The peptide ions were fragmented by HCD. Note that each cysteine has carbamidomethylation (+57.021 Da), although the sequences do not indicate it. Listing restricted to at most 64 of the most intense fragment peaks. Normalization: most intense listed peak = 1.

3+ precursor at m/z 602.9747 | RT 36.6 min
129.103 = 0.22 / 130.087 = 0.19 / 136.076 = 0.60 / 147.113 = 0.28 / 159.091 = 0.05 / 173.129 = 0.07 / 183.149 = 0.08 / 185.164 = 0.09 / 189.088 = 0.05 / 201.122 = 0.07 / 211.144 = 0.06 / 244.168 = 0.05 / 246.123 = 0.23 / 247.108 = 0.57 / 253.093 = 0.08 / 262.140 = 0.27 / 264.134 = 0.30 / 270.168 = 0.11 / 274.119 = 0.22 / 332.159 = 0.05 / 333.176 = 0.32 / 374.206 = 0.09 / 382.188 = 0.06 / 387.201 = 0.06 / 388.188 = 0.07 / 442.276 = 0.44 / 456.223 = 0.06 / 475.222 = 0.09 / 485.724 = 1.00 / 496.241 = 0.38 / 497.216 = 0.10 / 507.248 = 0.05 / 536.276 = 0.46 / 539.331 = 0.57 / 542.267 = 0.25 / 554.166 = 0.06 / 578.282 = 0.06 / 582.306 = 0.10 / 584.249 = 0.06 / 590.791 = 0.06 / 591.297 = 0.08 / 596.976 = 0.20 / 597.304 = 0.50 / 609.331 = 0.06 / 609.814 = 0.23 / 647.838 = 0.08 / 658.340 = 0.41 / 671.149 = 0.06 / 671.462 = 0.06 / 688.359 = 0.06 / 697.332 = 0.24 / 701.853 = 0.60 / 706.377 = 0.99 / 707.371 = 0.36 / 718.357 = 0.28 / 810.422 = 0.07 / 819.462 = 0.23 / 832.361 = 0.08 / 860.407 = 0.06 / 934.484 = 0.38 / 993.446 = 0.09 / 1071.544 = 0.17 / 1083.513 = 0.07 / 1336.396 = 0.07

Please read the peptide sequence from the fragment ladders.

Given a precursor m/z of 602.9747 and a charge of 3+, the neutral mass equals 1805.902 Da.

y-ion series, C-terminus onward, starting at 19.018 (water plus a proton):
y1 147.113: +128.095 = K
y2 262.140: +115.027 = D
y3 333.176: +71.036 = A
y4 496.241: +163.065 = Y
y5 609.331: +113.090 = L/I
y6 706.377: +97.046 = P
y7 819.462: +113.085 = L/I
y8 934.484: +115.022 = D
y9 1071.544: +137.060 = H
Gap between the last y ion and the whole peptide (MH+): 735.37 = a gap, not read here

Together the steps give [gap 735.37]HDLPLYADK, with each open stretch written as its mass. Read L as L or I.

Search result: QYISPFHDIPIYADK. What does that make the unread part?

Gap 735.37 -> QYISPF (735.359)
Whole peptide: calculated 1805.899 Da, measured 1805.902.

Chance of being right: 0.99
Fragment matches: 147.113 y1 | 262.140 y2 | 333.176 y3 | 496.241 y4 | 609.331 y5 | 706.377 y6 | 819.462 y7 | 934.484 y8 | 1071.544 y9 | 536.276 y9^2 | 609.814 y10^2 | 658.340 y11^2 | 701.853 y12^2 | 129.103 y1-H2O | 130.087 y1-NH3 | 688.359 y6-H2O | 274.119 b2-H2O | 387.201 b3-H2O | 388.188 b3-NH3 | 475.222 b4-NH3 | 718.357 b6-H2O | 485.724 b8-H2O^2 | 542.267 b9-H2O^2 | 590.791 b10-H2O^2 | 264.134 a2 | 596.976 precursor-H2O^3 | 597.304 precursor-NH3^3 | 173.129 IS-CO internal | 183.149 IP-CO internal | 201.122 IS internal | 211.144 IP internal | 253.093 HD internal | 332.159 SPF internal | 374.206 PIY internal | 382.188 PFH internal | 497.216 PFHD internal | 136.076 Y immonium | 591.297 b10-H2O^2 iso1